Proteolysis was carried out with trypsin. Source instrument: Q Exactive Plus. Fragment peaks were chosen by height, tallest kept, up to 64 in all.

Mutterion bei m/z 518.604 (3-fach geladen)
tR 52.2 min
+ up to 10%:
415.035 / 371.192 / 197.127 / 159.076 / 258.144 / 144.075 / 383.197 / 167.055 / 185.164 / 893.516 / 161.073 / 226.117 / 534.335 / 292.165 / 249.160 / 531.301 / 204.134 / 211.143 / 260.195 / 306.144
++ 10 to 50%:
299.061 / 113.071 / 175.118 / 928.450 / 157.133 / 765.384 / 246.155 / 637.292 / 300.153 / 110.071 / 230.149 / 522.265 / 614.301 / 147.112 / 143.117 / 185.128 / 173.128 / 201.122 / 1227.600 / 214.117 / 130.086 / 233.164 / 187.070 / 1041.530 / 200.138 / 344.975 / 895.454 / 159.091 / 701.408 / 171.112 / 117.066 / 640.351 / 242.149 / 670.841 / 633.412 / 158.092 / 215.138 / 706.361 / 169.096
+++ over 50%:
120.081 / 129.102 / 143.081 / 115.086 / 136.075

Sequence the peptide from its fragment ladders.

The precursor at m/z 518.604 with charge 3+ has a neutral mass of 1552.790 Da.

y ions in order from the C-terminus, measured from water plus a proton (19.018):
y1 175.118: +156.100 = R
y2 246.155: +71.037 = A
y4 522.265: +276.110 = a gap consistent with E + F
y5 637.292: +115.027 = D
y6 765.384: +128.092 = K
y7 928.450: +163.066 = Y
y8 1041.530: +113.080 = L/I
y? 1227.600: +186.070 = a gap consistent with W, or A + D, or E + G
What is left from the last y ion to MH+: 326.20 = an unresolved gap

For the b series, read from the N-terminus and start from a proton (1.007):
b2 143.081: +142.074 = a gap consistent with A + A
b3 214.117: +71.036 = A

Given the precursor mass, the b ion at 214.117 and the y ion at 1227.600 break bonds that are 113.09 apart: L/I

From these steps alone: <gap 142.074>AL<gap 186.070>LYKD<gap 276.110>AR. I and L are not distinguished.

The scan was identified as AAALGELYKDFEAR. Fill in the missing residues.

The gap of 142.074 is AA, calculated 142.074.
The gap of 186.070 is GE, calculated 186.064.
The gap of 276.110 is FE, calculated 276.111.
Its calculated mass is 1552.789 Da, and the precursor gives 1552.790.

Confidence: 0.99
Fragment ions:
a2	115.086
immonium F	120.081
immonium Y	136.075
b2	143.081
internal LG-CO	143.117
internal AL-CO	157.133
y1-NH3	158.092
internal GE-CO	159.076
internal LG	171.112
y1	175.118
internal AL	185.128
internal GE	187.070
b3	214.117
internal ALG	242.149
y2	246.155
internal YK	292.165
internal LGE	300.153
internal ALGE	371.192
y6 2+	383.197
y4	522.265
y10 2+	614.301
y5	637.292
y11 2+	670.841
y12 2+	706.361
y6	765.384
y7	928.450
y8	1041.530
y10	1227.600